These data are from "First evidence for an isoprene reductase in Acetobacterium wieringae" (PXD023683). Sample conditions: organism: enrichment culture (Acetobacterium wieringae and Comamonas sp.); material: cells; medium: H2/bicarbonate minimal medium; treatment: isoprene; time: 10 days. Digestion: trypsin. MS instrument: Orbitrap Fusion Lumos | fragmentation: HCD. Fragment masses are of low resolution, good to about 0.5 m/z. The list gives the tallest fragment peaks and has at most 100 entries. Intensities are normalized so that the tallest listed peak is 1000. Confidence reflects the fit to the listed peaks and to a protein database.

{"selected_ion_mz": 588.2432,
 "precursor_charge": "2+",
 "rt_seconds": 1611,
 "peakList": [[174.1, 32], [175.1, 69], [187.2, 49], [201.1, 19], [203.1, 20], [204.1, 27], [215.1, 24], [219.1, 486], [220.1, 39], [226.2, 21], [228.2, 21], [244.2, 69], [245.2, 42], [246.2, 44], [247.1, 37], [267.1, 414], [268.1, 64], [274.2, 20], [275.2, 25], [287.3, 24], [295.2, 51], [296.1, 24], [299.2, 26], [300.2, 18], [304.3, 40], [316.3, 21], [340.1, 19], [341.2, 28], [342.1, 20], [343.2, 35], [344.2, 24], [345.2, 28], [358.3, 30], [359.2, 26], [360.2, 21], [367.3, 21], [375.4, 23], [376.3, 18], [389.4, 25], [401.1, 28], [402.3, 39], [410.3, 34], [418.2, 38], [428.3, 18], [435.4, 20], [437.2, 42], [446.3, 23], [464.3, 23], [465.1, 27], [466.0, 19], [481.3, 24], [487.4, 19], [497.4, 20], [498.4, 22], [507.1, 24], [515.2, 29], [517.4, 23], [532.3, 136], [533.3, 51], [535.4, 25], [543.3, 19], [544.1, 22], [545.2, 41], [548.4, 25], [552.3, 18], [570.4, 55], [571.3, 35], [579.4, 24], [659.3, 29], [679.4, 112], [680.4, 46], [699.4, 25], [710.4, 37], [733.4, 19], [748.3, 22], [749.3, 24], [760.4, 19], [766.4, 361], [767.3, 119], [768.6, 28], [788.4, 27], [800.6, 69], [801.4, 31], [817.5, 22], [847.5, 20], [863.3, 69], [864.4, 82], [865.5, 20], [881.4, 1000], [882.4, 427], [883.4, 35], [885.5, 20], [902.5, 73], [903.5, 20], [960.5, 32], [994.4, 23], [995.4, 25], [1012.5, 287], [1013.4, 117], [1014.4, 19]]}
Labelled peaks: 175.1 y1; 304.3 y2; 418.2 y3; 532.3 y4; 679.4 y5; 766.4 y6; 881.4 y7; 1012.5 y8; 295.2 b2; 410.3 b3; 515.2 y4-NH3; 749.3 y6-NH3; 864.4 y7-NH3; 994.4 y8-H2O; 995.4 y8-NH3; 267.1 a2; 533.3 y4 isotope; 680.4 y5 isotope; 767.3 y6 isotope; 865.5 y7-NH3 isotope; 882.4 y7 isotope; 1013.4 y8 isotope
Top candidate: YMDSFNNER
Probability correct: 0.99
Lower-ranked matches: none
Modified residues: none; Formula: C49H70N14O18S; Intensity explained: 56%; Bonds covered: 8 of 8; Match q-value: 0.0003